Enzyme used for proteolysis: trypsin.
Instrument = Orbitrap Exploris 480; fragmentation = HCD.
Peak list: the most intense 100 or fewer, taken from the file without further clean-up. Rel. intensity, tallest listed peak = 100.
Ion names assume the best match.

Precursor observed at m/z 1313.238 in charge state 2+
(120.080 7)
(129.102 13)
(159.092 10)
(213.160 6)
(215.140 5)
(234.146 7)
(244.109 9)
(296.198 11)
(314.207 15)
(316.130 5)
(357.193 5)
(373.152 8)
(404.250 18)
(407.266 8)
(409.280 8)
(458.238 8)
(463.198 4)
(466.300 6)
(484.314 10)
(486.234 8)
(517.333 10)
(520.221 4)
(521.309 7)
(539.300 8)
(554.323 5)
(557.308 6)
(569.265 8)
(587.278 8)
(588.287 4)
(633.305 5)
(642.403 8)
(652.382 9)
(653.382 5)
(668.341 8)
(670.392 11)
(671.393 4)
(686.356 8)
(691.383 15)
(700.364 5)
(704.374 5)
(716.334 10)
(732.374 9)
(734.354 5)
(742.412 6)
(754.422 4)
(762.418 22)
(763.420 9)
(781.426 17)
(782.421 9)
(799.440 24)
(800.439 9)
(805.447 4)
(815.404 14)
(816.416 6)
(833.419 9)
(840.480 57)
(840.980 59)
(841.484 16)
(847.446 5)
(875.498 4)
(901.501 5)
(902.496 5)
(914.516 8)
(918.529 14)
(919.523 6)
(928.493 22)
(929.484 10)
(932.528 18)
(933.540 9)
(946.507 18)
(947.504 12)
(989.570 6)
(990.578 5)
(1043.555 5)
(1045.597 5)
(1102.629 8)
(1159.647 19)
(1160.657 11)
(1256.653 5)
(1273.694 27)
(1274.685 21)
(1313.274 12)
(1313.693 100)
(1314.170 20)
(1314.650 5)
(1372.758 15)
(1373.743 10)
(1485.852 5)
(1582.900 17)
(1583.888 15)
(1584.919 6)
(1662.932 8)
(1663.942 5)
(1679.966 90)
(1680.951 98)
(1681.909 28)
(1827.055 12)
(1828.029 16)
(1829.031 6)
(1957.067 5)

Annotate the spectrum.
y17 at 1679.966, y17++ isotope at 840.980, y17++ at 840.480, y13 at 1273.694, b7 at 799.440, y7 at 762.418, b8-H2O at 928.493, y12 at 1159.647, y4 at 404.250, b8 at 946.507, y9 at 932.528, b7-H2O at 781.426, y16 at 1582.900, y17++ 2nd isotope at 841.484, y6 at 691.383, b3 at 314.207, y14 at 1372.758, y1-H2O at 129.102, b8 isotope at 947.504, y18 at 1827.055, b3-H2O at 296.198, y12 isotope at 1160.657, b6 at 670.392, y5 at 517.333, b5 at 484.314, imm. W at 159.092, b6-H2O at 652.382, b7 isotope at 800.439, y7 isotope at 763.420, internal GW at 244.109, internal LGWE at 486.234, b4-H2O at 409.280, internal GWE at 373.152, y17-NH3 at 1662.932, internal TLGW at 458.238, internal PPLV at 407.266, y9-H2O at 914.516, y11 at 1102.629, internal PPLVN at 521.309, imm. F at 120.080, y2 at 234.146, b5-H2O at 466.300, b2 at 213.160, y13-NH3 at 1256.653, y17-NH3 isotope at 1663.942, internal LGW at 357.193, b9 at 1043.555, y15 at 1485.852, internal LT at 215.140, b6-H2O isotope at 653.382, internal WE at 316.130, y10 at 1045.597, b6 isotope at 671.393, y8 at 875.498, internal GWEF at 520.221, internal WEF at 463.198

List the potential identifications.
VLTLGWEFPPLVNGGLGIAC(+71.04)LGLSK (90%)

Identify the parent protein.
starch synthase (Amuc_1869, B2UN72), residues 6 to 30.